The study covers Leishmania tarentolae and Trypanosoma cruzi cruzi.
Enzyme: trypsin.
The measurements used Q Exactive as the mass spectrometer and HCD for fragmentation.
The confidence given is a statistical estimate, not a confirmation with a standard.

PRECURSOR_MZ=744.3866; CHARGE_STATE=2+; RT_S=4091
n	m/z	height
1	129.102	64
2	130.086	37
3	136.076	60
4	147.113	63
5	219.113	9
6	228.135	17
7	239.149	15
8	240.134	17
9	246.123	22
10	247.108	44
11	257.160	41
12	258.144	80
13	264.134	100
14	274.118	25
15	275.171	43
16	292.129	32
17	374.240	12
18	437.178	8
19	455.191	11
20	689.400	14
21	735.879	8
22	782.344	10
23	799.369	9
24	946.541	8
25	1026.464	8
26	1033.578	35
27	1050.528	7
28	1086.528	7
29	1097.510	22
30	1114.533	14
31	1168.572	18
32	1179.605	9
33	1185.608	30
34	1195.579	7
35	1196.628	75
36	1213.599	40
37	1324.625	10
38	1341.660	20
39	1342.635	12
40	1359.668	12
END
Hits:
1) QYYSTRPFAVQK | 99%
Modified residues: none
Chemical formula: C69H102N18O19
Theoretical neutral mass: 1486.7569 Da
Precursor mass error: +1.2 ppm
Matched intensity: 79%
Backbone bonds with an ion: 7 of 11
Observed mass: 1486.759 Da
Peaks accounted for:
264.134 → a(2)
258.144 → y(2)-17
129.102 → y(1)-18
147.113 → y(1)
136.076 → Imm-Y
275.171 → y(2)
257.160 → y(2)-18
1213.599 → b(10)
130.086 → y(1)-17
1033.578 → y(9)
292.129 → b(2)
1185.608 → a(10)
274.118 → b(2)-18
1097.510 → b(9)-17
1341.660 → b(11)
228.135 → int. VQ
1114.533 → b(9)
689.400 → y(6)
374.240 → y(3)
455.191 → b(3)
1324.625 → b(11)-17
782.344 → b(6)-17
1179.605 → y(10)-17
799.369 → b(6)
219.113 → int. FA
437.178 → b(3)-18
946.541 → y(8)
1026.464 → b(8)-17
735.879 → parent-17^2
1195.579 → b(10)-18